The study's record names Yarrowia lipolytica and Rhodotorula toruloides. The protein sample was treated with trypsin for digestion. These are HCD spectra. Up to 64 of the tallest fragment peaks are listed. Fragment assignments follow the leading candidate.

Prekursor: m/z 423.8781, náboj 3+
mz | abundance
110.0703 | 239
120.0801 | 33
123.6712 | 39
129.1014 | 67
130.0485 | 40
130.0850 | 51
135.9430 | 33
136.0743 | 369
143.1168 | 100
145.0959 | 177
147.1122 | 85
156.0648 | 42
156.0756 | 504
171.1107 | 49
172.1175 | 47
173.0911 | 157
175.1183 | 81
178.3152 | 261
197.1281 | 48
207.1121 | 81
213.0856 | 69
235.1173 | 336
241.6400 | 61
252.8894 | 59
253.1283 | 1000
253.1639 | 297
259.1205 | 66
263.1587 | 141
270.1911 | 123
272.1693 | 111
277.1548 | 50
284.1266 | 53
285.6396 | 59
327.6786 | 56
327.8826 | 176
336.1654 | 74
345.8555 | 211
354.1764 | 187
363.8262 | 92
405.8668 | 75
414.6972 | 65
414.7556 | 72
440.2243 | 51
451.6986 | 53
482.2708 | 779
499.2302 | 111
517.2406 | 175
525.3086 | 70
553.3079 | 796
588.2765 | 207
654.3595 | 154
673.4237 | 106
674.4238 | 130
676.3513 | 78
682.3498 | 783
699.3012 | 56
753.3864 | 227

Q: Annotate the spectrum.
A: imm(H) = 110.0703, imm(Y) = 136.0743, y1 = 156.0756, b3-H2O^2 = 175.1183, int(PD) = 213.0856, y2-H2O = 235.1173, b4^2 = 241.6400, y2 = 253.1283, b2-NH3 = 253.1639, y4^2 = 259.1205, b2 = 270.1911, b5^2 = 277.1548, y5-H2O^2 = 285.6396, y3-H2O = 336.1654, y3 = 354.1764, int(RPDA) = 440.2243, b4 = 482.2708, y4-H2O = 499.2302, y4 = 517.2406, b5 = 553.3079, y5 = 588.2765, a6 = 654.3595, b6 = 682.3498, y6-H2O = 699.3012, b7 = 753.3864

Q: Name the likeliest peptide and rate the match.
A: IRPDAEAYTPH [firm, 99%]

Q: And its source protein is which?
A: Proteophosphoglycan ppg4 (FGENESH: predicted gene_2.508, A0A0K3C9B8, Rhodotorula toruloides), residues 161 to 171; number of other genes with the same peptide: 2.

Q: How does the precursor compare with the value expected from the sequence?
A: Since the calculated m/z is 423.8789, the error works out to -1.9 ppm.